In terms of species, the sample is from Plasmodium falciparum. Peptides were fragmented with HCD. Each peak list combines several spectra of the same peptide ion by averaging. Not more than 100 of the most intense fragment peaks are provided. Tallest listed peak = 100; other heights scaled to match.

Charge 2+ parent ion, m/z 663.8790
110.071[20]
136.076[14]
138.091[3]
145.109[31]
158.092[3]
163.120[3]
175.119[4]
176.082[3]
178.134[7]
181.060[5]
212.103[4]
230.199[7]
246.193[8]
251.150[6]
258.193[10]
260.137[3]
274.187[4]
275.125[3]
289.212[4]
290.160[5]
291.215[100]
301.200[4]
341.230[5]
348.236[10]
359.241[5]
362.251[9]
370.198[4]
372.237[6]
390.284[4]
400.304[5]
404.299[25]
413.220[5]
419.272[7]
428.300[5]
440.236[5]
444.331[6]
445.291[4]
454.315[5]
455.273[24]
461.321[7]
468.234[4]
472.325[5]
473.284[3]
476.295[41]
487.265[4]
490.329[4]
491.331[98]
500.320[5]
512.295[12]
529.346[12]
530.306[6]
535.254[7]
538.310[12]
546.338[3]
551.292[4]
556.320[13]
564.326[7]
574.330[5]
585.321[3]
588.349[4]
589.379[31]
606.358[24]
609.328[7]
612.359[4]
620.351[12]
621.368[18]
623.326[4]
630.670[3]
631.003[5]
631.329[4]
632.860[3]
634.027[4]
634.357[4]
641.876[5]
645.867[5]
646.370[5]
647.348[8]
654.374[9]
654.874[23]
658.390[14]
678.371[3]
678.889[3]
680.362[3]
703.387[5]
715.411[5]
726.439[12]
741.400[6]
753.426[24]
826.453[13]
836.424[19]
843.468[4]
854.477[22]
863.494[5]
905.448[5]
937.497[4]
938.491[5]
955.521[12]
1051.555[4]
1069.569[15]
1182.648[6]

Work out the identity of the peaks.
291.215 y1, 404.299 y2, 491.331 y3, 606.358 y4, 753.426 y5, 854.477 y6, 955.521 y7, 1069.569 y8, 258.193 b1, 372.237 b2, 473.284 b3, 574.330 b4, 836.424 b6, 274.187 y1-NH3, 588.349 y4-H2O, 938.491 y7-NH3, 1051.555 y8-H2O, 455.273 b3-H2O, 556.320 b4-H2O, 703.387 b5-H2O, 905.448 b7-H2O, 230.199 a1, 445.291 a3, 546.338 a4, 654.874 prec-H2O 2+, 145.109 intact tag

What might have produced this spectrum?
(itraq4)-INTTFDSIK(itraq4) (very high, 99%)

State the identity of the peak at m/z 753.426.
What appears at m/z 753.426 is y5, namely the last 5 residues (FDSIK), charge 1+.